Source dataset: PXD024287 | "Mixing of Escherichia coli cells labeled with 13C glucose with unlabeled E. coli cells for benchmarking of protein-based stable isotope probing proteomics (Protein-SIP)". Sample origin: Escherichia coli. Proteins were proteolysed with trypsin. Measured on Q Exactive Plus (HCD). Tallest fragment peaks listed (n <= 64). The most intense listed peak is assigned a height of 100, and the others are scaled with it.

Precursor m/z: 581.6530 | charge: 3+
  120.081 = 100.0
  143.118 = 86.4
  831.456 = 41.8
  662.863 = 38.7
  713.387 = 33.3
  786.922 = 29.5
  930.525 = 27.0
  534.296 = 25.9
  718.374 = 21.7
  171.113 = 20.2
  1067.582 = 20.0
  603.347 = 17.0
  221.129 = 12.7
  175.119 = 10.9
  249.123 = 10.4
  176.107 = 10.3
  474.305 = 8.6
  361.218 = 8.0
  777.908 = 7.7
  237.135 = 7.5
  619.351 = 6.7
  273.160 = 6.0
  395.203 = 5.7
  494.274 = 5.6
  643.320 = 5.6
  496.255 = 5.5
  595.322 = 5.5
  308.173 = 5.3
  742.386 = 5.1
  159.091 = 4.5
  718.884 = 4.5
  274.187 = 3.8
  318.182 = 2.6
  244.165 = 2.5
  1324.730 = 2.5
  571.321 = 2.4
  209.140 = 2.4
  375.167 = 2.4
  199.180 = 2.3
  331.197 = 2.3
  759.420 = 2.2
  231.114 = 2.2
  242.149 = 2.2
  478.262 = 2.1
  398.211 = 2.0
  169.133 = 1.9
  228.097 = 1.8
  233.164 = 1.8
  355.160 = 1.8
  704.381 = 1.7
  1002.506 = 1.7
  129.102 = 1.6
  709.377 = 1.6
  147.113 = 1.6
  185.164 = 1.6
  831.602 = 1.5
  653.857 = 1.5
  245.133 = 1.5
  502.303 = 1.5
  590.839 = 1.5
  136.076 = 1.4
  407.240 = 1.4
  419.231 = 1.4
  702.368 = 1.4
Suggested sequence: GLFTSGIHVLDELSVR
Assignment confidence: confident
Mods: none
Explained intensity: 86%
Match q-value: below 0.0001
Species: Escherichia coli
Explained peaks:
  120.081 = 100.0 <immonium F>
  143.118 = 86.4 <a2>
  831.456 = 41.8 <y7>
  662.863 = 38.7 <y12++>
  713.387 = 33.3 <y13++>
  786.922 = 29.5 <y14++>
  930.525 = 27.0 <y8>
  534.296 = 25.9 <y9++>
  718.374 = 21.7 <y6>
  171.113 = 20.2 <b2>
  1067.582 = 20.0 <y9>
  603.347 = 17.0 <y5>
  221.129 = 12.7 <FT-CO internal>
  175.119 = 10.9 <y1>
  249.123 = 10.4 <FT internal>
  176.107 = 10.3 <unknown>
  474.305 = 8.6 <y4>
  361.218 = 8.0 <y3>
  777.908 = 7.7 <y14-H2O++>
  237.135 = 7.5 <HV internal>
  619.351 = 6.7 <y11++>
  273.160 = 6.0 <unknown>
  395.203 = 5.7 <SGIH internal>
  494.274 = 5.6 <unknown>
  643.320 = 5.6 <unknown>
  496.255 = 5.5 <unknown>
  595.322 = 5.5 <unknown>
  308.173 = 5.3 <GIH internal>
  742.386 = 5.1 <unknown>
  159.091 = 4.5 <unknown>
  718.884 = 4.5 <unknown>
  274.187 = 3.8 <y2>
  318.182 = 2.6 <b3>
  244.165 = 2.5 <unknown>
  1324.730 = 2.5 <y12>
  571.321 = 2.4 <unknown>
  209.140 = 2.4 <HV-CO internal>
  375.167 = 2.4 <unknown>
  199.180 = 2.3 <unknown>
  331.197 = 2.3 <unknown>
  759.420 = 2.2 <unknown>
  231.114 = 2.2 <FT-H2O internal>
  242.149 = 2.2 <unknown>
  478.262 = 2.1 <unknown>
  398.211 = 2.0 <b8-H2O++>
  169.133 = 1.9 <unknown>
  228.097 = 1.8 <unknown>
  233.164 = 1.8 <unknown>
  355.160 = 1.8 <unknown>
  704.381 = 1.7 <y13-H2O++>
  1002.506 = 1.7 <unknown>
  129.102 = 1.6 <unknown>
  709.377 = 1.6 <unknown>
  147.113 = 1.6 <unknown>
  185.164 = 1.6 <unknown>
  831.602 = 1.5 <unknown>
  653.857 = 1.5 <y12-H2O++>
  245.133 = 1.5 <unknown>
  502.303 = 1.5 <unknown>
  590.839 = 1.5 <y10++>
  136.076 = 1.4 <unknown>
  407.240 = 1.4 <GIHV internal>
  419.231 = 1.4 <b4>
  702.368 = 1.4 <unknown>